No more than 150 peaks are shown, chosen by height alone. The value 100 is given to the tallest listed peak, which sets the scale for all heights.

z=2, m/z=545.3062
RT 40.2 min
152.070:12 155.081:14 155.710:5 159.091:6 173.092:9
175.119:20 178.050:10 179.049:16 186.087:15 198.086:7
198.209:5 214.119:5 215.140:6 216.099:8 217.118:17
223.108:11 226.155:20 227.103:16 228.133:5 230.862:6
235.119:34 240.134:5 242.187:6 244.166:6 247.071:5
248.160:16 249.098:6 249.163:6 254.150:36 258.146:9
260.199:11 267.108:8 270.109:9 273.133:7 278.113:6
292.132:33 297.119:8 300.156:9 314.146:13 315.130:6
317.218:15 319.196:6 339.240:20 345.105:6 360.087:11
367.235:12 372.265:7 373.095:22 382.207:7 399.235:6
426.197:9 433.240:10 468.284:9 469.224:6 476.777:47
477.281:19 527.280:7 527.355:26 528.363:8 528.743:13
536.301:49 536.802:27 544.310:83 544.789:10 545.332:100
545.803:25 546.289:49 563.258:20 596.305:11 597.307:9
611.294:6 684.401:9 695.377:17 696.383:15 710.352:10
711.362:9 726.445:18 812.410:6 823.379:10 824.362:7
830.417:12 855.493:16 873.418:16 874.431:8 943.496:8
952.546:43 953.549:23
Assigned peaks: 260.199 -> y2 +LK | 317.218 -> y3 +G | 527.355 -> y5 +PI | 726.445 -> y7 +AQ | 855.493 -> y8 +E | 952.546 -> y9 +P | 476.777 -> y9²⁺ | 235.119 -> b2 +HP | 563.258 -> b5 +EAQ | 830.417 -> b8 +PIG | 943.496 -> b9 +L | 242.187 -> y2-H2O | 812.410 -> b8-H2O | 536.301 -> precursor-H2O²⁺ | 426.197 -> internal PEAQ | 477.281 -> y9²⁺ M+1 | 528.363 -> y5 M+1 | 536.802 -> precursor-H2O²⁺ M+1 | 953.549 -> y9 M+1
Proposed peptide: HPEAQPIGLK, confident
PTMs: none | Molecular formula: C49H80N14O14 | Bond coverage: 7 of 9 | Source protein: Putative thiamine-phosphate synthase 2 (thiE2, O67378) | Protein positions: 134-143 | Neutral mass: 1088.598 Da | Peptide ends: one end was not made by the enzyme | Order not fixed by the main ion series: A4-Q5, P6-I7

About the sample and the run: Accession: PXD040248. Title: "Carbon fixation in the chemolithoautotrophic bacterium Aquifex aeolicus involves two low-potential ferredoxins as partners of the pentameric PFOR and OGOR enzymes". The origin of the sample is Aquifex aeolicus. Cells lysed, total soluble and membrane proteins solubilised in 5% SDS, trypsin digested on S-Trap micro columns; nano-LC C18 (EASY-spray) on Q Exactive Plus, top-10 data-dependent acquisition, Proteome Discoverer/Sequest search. Sample conditions: strain: VF5; material: cells; medium: SME mineral medium with thiosulfate under H2/CO2; time: late exponential phase; extract: total protein extract (5% SDS), S-Trap digestion. Peptides were generated by digestion with trypsin. Spectra were acquired by HCD fragmentation.